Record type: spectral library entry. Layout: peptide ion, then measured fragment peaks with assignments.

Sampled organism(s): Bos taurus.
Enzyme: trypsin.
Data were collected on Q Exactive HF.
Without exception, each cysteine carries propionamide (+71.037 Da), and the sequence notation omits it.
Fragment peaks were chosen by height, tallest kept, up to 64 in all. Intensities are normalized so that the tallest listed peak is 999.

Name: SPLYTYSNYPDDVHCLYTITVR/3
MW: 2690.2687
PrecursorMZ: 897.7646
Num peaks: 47
185.092 519 b2
211.144 171 PL internal
212.975 346
226.120 128
280.166 197 b3-H2O
298.176 843 b3
303.559 139
328.112 107 PDD internal
353.180 105
375.236 178 y3
433.244 262 a4
444.283 156
457.243 93
461.238 205 b4
588.808 194 y9(2+)
589.365 238 y5
638.345 120 y10(2+)
752.421 358 y6
801.898 999 y13(2+)
849.447 109
865.506 383 y7
869.396 121
883.432 276 y14(2+)
883.928 326 y14(2+) isotope
940.444 156 y15(2+)
970.506 173
983.953 550 y16(2+)
984.468 466
1039.566 598 y8
1050.061 149
1051.042 184
1065.493 355 y17(2+)
1082.016 119
1107.019 181 y18-H2O(2+)
1116.029 371 y18(2+)
1176.610 508 y9
1189.056 217 y19-NH3(2+)
1197.561 157 y19(2+)
1198.053 338 y19(2+) isotope
1251.645 123
1252.647 424
1275.691 156 y10
1505.735 150 y12
1602.792 759 y13
1604.755 218
2057.900 114
2283.177 119
Chance of being right: 99%

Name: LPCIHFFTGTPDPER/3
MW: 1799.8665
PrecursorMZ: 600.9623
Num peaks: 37
129.102 162
130.065 168
136.076 323
143.118 162
147.112 165
159.077 225
159.092 340
173.128 131
175.119 244 y1
183.150 187 a2
187.071 149
197.128 97
199.180 651
201.123 274
213.087 178
227.176 174
239.113 123
258.146 117
303.558 217
307.148 180 y5(2+)
369.811 101
391.705 127 b6(2+)
401.215 999 y3
496.175 156
522.244 115
613.293 523 y5
635.336 125 b5
711.346 120
744.396 302
758.436 126
759.440 147
771.355 217 y7
786.371 153
830.474 252
844.386 151 y14(2+)
958.422 502
976.440 330
Chance of being right: 98%

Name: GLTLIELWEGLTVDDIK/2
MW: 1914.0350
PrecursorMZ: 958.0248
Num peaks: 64
136.075 607
143.118 175 a2
147.113 421 y1
155.082 139
159.092 366 W immonium
169.135 173
171.113 293 b2
173.129 317 TV-CO internal
175.119 432
183.149 205
185.165 193
187.144 229 LT-CO internal
197.128 191 LT-H2O internal
199.181 175 LI-CO internal
201.123 285 TV internal
211.144 150
215.139 331 LT internal
227.102 223
227.175 216 LI internal
228.134 177
243.133 197 IE internal
244.166 201 a3
254.150 746 b3-H2O
260.197 248 y2
272.160 738 b3
288.205 122
303.577 180
339.239 158
356.220 123 LIE internal
357.253 137
367.233 904 b4-H2O
383.196 144
385.246 562 b4
470.338 148
480.319 178 b5-H2O
490.251 314 y4
496.274 258
498.328 154 b5
514.289 195
589.312 169 y5
599.374 189 a6
609.358 316 b6-H2O
627.369 346 b6
635.279 162
690.364 453 y6
722.445 137 b7-H2O
730.309 129
740.457 138 b7
803.446 126 y7
860.475 985 y8
916.411 130
930.438 147
971.495 166 y9-H2O
989.510 676 y9
1029.496 130
1070.577 297
1157.578 122 y10-H2O
1175.594 999 y10
1288.672 397 y11
1399.693 183 y12-H2O
1417.720 807 y12
1418.743 443
1470.744 142
1530.803 379 y13
Chance of being right: 99%

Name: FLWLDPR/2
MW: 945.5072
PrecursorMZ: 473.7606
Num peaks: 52
70.066 68 P immonium
72.081 159
74.060 23
84.045 26
84.081 20
86.097 413 L/I immonium
88.858 16
101.072 18
102.055 20
106.845 14
110.071 45
112.088 19 R-NH3 immonium
120.081 422 F immonium
129.102 22
132.081 21
136.076 36
139.260 14
140.749 15
141.101 18
143.118 37
147.112 18
159.092 205 W immonium
170.059 29
171.112 27
175.119 73 y1
212.102 26
212.952 22
212.976 40
225.098 19
229.119 24 LD internal
232.590 15
233.140 26
233.165 347 a2
251.101 77
254.161 19 y2-H2O
255.146 45 y2-NH3
261.158 59 b2
272.172 999 y2
272.201 12
279.095 20
300.171 37 LW internal
303.559 16
380.158 17
398.170 41
401.667 17
444.254 62
500.278 17 y4
543.324 30
614.359 31
625.360 17
686.361 126 y5
799.414 18
Chance of being right: 85%